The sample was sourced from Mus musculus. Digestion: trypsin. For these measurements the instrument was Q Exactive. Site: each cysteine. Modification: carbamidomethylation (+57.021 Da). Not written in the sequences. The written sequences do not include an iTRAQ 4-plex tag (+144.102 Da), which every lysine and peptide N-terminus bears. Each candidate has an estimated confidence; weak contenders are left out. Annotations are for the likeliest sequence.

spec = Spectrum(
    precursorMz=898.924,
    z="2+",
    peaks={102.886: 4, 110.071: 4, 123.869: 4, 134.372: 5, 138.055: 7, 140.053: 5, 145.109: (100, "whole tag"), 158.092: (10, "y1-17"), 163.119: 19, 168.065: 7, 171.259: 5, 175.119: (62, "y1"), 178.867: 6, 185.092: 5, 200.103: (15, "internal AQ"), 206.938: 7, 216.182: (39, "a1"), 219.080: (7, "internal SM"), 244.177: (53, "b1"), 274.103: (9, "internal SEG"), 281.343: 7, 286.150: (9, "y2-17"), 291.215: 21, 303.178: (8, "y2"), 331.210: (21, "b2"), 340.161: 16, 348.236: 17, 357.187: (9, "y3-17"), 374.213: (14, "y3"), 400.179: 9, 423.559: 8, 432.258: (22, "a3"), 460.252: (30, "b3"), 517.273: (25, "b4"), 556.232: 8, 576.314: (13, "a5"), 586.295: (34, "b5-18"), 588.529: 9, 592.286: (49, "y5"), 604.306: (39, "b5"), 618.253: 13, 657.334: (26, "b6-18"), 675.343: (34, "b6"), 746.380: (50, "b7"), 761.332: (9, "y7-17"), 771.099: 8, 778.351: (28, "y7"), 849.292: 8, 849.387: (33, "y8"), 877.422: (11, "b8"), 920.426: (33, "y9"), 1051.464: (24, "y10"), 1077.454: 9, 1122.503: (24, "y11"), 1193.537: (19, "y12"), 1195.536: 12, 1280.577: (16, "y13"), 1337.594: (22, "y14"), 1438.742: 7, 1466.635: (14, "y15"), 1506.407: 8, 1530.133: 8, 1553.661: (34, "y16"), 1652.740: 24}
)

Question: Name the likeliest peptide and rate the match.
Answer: VSEGSAAMAAGESMAQR (prob. 99%)

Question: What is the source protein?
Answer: Oligoribonuclease, mitochondrial (Rexo2, Q9D8S4), residues 26 to 42.

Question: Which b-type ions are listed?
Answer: b1, b2, b3, b4, b5, b6, b7 and b8.

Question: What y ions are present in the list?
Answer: y1, y2, y3, y5, y7, y8, y9, y10, y11, y12, y13, y14, y15 and y16.

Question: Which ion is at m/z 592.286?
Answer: The ion y5 accounts for m/z 592.286: the last 5 residues (SMAQR), charge 1+.